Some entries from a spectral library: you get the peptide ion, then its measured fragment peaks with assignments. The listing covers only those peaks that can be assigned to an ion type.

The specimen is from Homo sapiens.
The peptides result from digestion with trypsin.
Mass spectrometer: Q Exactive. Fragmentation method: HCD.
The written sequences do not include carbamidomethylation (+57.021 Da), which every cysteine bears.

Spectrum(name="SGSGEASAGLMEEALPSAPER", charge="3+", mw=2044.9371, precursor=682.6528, peaks=[(175.119, 8, "y1"), (241.083, 1, "EE-18 internal"), (259.093, 4, "EE internal"), (261.091, 3, "ME internal"), (328.673, 18, "y6^2+"), (384.188, 7, "y3-17"), (390.134, 2, "MEE internal"), (401.216, 6, "y3"), (418.159, 1, "b5"), (471.185, 1, "b6-18"), (472.252, 5, "y4"), (489.198, 1, "b6"), (559.285, 15, "y5"), (629.257, 1, "b8-18"), (638.318, 1, "y6-18"), (639.312, 5, "y6-17"), (656.338, 100, "y6"), (686.274, 3, "b9-18"), (769.420, 7, "y7"), (799.359, 6, "b10-18"), (817.360, 7, "b10"), (840.456, 6, "y8"), (930.414, 3, "b11-18"), (948.414, 5, "b11"), (969.502, 5, "y9"), (1077.449, 5, "b12"), (1206.489, 3, "b13"), (1259.539, 2, "b14-18"), (1277.527, 2, "b14")])
Conf.: 0.99